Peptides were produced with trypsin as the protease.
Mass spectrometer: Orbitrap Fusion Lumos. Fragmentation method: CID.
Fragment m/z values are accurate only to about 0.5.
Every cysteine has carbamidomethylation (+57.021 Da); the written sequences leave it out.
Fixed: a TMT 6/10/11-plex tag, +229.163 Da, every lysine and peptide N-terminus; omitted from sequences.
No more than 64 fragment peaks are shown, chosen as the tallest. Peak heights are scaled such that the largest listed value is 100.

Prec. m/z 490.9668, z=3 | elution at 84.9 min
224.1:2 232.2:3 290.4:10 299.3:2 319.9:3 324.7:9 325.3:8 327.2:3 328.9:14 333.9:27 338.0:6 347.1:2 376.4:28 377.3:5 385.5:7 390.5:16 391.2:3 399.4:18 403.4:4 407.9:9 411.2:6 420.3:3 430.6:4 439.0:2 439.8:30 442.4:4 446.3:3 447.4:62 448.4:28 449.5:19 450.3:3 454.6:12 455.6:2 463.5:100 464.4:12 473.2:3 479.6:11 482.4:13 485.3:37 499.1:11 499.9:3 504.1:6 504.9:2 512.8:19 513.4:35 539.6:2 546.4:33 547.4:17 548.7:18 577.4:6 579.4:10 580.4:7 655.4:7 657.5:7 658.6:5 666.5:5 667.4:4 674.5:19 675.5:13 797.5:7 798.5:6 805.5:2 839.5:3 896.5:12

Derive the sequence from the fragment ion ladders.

Converting the precursor at m/z 490.9668 (3+) to neutral mass gives 1469.879 Da.

Here is the y series, read from the C-terminus and starting from water plus a proton (19.018):
y1 376.4: +357.4 = K(+229.16)
y2 447.4: +71.0 = A
y3 546.4: +99.0 = V
y4 674.5: +128.1 = Q
y5 805.5: +131.0 = M
Whole peptide (MH+) minus the last y ion: 665.4 = a gap that this step does not resolve

In the b series, reading runs from the N-terminus and begins at a proton (1.007):
b2 442.4: +441.4 = possibly D + P, or L/I + V, after taking off the terminal +229.16
b3 579.4: +137.0 = H
b4 666.5: +87.1 = S
b5 797.5: +131.0 = M

So far the sequence reads <441.4>HSMQVAK, with masses in place of the unread parts.

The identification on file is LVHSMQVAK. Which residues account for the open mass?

441.4 = [TMT6plex]-LV (calculated 441.315)
Its calculated mass is 1469.879 Da, and the precursor gives 1469.879.

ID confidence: high, 99%
What each peak is:
290.4	b3(2+)
333.9	b4(2+)
376.4	y1
377.3	y1 isotope
390.5	b5-18(2+)
399.4	b5(2+)
403.4	y5(2+)
442.4	b2
447.4	y2
463.5	b6(2+)
485.3	p-18(3+)
512.8	b7(2+)
546.4	y3
548.7	b8(2+)
579.4	b3
666.5	b4
674.5	y4
797.5	b5
805.5	y5